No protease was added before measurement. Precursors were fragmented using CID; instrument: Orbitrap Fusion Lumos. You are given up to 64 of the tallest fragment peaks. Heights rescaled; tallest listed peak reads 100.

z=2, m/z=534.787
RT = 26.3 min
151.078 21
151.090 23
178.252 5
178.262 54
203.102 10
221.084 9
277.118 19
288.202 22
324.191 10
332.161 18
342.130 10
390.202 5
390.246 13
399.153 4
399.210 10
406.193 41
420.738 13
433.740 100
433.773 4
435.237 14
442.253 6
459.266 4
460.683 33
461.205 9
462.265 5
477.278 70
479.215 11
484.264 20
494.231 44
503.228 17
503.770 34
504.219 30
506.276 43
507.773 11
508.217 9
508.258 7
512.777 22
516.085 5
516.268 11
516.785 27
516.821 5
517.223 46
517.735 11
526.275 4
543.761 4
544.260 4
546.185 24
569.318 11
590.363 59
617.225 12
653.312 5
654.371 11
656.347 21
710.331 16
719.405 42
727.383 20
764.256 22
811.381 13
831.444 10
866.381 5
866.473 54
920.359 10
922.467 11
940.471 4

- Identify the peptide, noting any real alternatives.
  TTFELSSRK
P(correct): 99%

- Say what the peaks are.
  {"390.246": "y3", "477.278": "y4", "590.363": "y5", "719.405": "y6", "866.473": "y7", "433.740": "y7++", "484.264": "y8++", "203.102": "b2", "479.215": "b4", "922.467": "b8", "459.266": "y4-H2O", "332.161": "b3-H2O", "461.205": "b4-H2O", "526.275": "precursor-NH3++", "390.202": "internal-FEL"}

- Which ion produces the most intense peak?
  What appears at m/z 433.740 is y7++, namely the last 7 residues (FELSSRK), charge 2+.

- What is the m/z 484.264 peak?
  Identity of m/z 484.264: y8++ - the last 8 residues (TFELSSRK), charge 2+.

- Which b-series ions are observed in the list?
  b2, b4 and b8.

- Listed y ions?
  y3, y4, y5, y6, y7 and y8.